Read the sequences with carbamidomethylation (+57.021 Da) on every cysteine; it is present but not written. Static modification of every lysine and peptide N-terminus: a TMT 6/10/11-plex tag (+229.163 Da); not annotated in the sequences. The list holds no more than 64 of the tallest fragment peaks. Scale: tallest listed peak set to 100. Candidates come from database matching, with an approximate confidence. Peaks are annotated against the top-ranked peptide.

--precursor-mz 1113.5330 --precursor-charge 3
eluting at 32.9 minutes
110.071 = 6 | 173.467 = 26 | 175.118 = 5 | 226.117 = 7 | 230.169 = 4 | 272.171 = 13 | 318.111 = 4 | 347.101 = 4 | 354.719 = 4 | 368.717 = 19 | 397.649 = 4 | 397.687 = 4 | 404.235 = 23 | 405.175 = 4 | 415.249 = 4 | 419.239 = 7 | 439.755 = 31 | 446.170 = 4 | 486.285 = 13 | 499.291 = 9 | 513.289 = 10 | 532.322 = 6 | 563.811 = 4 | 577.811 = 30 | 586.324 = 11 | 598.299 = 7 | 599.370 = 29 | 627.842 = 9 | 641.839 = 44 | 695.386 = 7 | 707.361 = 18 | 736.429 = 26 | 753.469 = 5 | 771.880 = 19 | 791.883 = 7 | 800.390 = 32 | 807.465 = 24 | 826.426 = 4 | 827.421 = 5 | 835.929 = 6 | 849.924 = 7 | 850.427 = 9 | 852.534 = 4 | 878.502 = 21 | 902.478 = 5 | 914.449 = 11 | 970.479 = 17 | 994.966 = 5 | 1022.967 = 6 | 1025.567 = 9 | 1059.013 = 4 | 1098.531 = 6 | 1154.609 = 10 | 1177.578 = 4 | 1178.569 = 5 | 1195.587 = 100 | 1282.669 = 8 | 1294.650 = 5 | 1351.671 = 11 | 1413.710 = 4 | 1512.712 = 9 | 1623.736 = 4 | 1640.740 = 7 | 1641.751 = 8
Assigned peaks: [(175.118, "y1"), (272.171, "y2"), (419.239, "y3"), (532.322, "y4"), (695.386, "y5"), (826.426, "y6"), (970.479, "y8"), (1098.531, "y9"), (1195.587, "y10"), (598.299, "y10^2"), (1294.650, "y11"), (1351.671, "y12"), (1640.740, "y14"), (415.249, "b2"), (486.285, "b3"), (599.370, "b4"), (736.429, "b5"), (368.717, "b5^2"), (807.465, "b6"), (404.235, "b6^2"), (878.502, "b7"), (439.755, "b7^2"), (1025.567, "b8"), (513.289, "b8^2"), (1154.609, "b9"), (577.811, "b9^2"), (1282.669, "b10"), (641.839, "b10^2"), (1413.710, "b11"), (707.361, "b11^2"), (771.880, "b12^2"), (800.390, "b13^2"), (849.924, "b14^2"), (914.449, "b15^2"), (1022.967, "b17^2"), (1177.578, "y10-H2O"), (1178.569, "y10-NH3"), (1623.736, "y14-NH3"), (791.883, "b13-NH3^2"), (226.117, "int. PQ"), (318.111, "int. MEG"), (347.101, "int. ECG"), (405.175, "int. FEQ"), (446.170, "int. QMEG"), (110.071, "imm H"), (230.169, "cleaved tag"), (850.427, "b14^2 isotope"), (1641.751, "y14 isotope")]
Best hit: ANALHAAFEQMEGVECGVPQGSMYLFPR (confidence 99%)
Elemental formula: C144[13C]4H225N38[15N]O43S3
Calculated monoisotopic mass: 3337.5885 Da
Matched intensity: 86%
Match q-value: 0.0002
Residues whose order the peaks leave open: A1-N2, G21-S22

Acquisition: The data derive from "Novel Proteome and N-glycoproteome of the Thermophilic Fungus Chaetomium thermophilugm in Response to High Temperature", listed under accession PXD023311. Sample species: Thermochaetoides thermophila. Experimental condition: strain: CGMCC 3.17990; material: mycelium; medium: CCM medium; time: 3 days growth; temperature: 30, 50 and 55 °C mixed in one TMT set; fraction: 10. Enzymatic digestion was performed using trypsin. Spectra from Q Exactive Plus, fragmentation method HCD.